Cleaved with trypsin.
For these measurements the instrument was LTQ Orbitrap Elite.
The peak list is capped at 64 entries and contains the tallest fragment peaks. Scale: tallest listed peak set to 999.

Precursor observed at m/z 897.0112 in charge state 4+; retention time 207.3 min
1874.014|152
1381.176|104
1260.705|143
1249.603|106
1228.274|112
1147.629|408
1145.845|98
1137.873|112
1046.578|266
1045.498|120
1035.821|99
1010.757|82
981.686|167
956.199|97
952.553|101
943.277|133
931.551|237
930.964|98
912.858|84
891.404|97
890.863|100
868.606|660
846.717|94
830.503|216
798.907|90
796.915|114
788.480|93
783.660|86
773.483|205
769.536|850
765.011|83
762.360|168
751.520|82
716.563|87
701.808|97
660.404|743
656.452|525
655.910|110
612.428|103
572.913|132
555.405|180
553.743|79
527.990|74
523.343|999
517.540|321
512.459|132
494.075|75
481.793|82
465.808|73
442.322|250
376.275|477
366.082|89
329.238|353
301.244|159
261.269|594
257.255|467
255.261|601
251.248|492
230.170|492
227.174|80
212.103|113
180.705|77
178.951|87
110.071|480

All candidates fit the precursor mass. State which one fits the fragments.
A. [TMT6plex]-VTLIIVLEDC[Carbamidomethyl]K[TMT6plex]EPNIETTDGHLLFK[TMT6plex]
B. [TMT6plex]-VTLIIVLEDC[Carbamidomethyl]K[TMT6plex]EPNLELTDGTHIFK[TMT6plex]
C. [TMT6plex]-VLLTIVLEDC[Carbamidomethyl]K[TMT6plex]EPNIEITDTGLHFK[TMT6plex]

Candidate C.

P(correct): 99%
Peak annotations: 523.343 = y2, 769.536 = b5, 660.404 = y3, 868.606 = b6, 656.452 = b4, 230.170 = tag ion, 110.071 = imm H, 376.275 = y1, 1147.629 = y8, 329.238 = b1, 1046.578 = y7, 442.322 = b2, 931.551 = y6, 830.503 = y5, 773.483 = y4, 555.405 = b3, 762.360 = int EDC[Carbamidomethyl]K[TMT6plex], 981.686 = b7, 301.244 = a1, 1260.705 = y9, 212.103 = int PN, 751.520 = b5-H2O, 227.174 = int LL